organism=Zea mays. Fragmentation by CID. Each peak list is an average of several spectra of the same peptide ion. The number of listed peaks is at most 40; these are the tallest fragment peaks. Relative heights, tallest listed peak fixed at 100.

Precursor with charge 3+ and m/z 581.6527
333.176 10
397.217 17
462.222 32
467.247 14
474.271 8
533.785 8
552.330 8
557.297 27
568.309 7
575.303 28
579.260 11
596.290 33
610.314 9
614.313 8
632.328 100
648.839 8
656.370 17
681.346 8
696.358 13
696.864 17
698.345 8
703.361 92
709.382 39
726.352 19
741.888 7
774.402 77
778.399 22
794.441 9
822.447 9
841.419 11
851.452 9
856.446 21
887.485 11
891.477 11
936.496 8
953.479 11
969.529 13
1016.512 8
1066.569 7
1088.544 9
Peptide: LFPAQVAELAAGLEASR
Confidence: very high
Modifications: none
Calculated mass: 1741.9363 Da
Bonds covered: 11 of 16
Order not fixed by the main ion series: L1-F2, P3-Q5, A15-R17
Peak annotations: [(333.176, "y3"), (462.222, "y4"), (467.247, "int PAQVA"), (557.297, "b5"), (575.303, "y5"), (596.290, "int PAQVAE"), (614.313, "y6-H2O"), (632.328, "y6"), (648.839, "y13-H2O^2+"), (656.370, "b6"), (703.361, "y7"), (709.382, "b7-H2O"), (741.888, "y15^2+"), (774.402, "y8"), (856.446, "b8"), (887.485, "y9"), (969.529, "b9"), (1016.512, "y10")]